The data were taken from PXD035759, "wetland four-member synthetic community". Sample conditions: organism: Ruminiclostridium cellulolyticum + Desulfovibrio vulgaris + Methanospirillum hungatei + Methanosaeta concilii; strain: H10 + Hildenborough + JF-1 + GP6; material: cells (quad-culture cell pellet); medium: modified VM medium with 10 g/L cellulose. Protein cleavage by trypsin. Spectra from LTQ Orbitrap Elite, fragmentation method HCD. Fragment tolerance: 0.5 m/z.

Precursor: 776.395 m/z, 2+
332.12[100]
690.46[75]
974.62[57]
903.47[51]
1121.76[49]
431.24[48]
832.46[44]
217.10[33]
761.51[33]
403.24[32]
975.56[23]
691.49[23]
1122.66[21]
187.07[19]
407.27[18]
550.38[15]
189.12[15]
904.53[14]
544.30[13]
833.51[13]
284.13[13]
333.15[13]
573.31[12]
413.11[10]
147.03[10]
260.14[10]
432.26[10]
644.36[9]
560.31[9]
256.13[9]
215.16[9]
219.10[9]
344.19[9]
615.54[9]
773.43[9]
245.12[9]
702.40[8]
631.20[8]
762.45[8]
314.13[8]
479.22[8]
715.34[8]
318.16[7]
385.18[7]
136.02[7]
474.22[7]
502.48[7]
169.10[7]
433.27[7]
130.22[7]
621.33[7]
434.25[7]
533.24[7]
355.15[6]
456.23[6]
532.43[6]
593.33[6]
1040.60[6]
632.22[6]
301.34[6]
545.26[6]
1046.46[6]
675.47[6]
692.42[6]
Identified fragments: 147.03 -> y1 +K; 260.14 -> y2 +L; 407.27 -> y3 +F; 593.33 -> y4 +W; 690.46 -> y5 +P; 761.51 -> y6 +A; 832.46 -> y7 +A; 903.47 -> y8 +A; 974.62 -> y9 +A; 1121.76 -> y10 +F; 217.10 -> b2 +SE; 332.12 -> b3 +D; 431.24 -> b4 +V; 130.22 -> y1-NH3; 314.13 -> b3-H2O; 413.11 -> b4-H2O; 560.31 -> b5-H2O; 631.20 -> b6-H2O; 702.40 -> b7-H2O; 773.43 -> b8-H2O; 189.12 -> a2; 403.24 -> a4; 621.33 -> a6; 432.26 -> b4 M+1; 691.49 -> y5 M+1; 762.45 -> y6 M+1; 833.51 -> y7 M+1; 904.53 -> y8 M+1; 975.56 -> y9 M+1; 1122.66 -> y10 M+1
Candidate sequences:
1. SEDVFAAAAPWFLK (99%)
Modifications: none
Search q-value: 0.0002
Species: Ruminiclostridium cellulolyticum
Neutral mass: 1550.775 Da
Stretches of unproven order: S1-E2